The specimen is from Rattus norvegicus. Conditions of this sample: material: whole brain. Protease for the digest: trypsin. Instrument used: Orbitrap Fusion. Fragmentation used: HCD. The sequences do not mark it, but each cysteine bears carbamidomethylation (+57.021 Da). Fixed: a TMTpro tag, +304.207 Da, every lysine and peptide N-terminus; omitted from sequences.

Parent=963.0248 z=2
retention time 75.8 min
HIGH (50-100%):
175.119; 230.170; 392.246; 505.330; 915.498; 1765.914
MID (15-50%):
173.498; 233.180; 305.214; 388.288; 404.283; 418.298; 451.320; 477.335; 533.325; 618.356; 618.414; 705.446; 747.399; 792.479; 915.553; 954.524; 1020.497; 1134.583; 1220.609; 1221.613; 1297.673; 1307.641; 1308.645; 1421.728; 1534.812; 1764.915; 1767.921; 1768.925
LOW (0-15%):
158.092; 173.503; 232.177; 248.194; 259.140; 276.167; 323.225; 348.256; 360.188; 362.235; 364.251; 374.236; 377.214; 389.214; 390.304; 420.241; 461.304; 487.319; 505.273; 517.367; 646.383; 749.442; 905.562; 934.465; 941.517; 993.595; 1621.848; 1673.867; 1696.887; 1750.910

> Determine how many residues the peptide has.
Residue count: 15.

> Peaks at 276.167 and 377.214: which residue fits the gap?
A difference of 101.047 is observed; it matches threonine (T), residue mass 101.048.

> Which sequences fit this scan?
SILSSLSGEELQTTR, secure, 99%

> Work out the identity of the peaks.
  392.25 b1
  175.12 y1
  505.33 b2
  305.21 intact tag
  618.41 b3
  618.36 y5
  954.52 p-NH3^2+
  477.34 a2
  1221.61 y11 M+1
  1020.50 y9
  705.45 b4
  1220.61 y11
  1307.64 y12
  747.40 y6
  792.48 b5
  487.32 b2-H2O
  364.25 a1
  905.56 b6
  158.09 y1-NH3
  276.17 y2
  377.21 y3
  259.14 y2-NH3
  505.27 y4
  360.19 y3-NH3

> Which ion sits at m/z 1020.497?
m/z 1020.497, ion y9, the last 9 residues (SGEELQTTR), charge 1+.

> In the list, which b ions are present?
b1, b2, b3, b4, b5 and b6.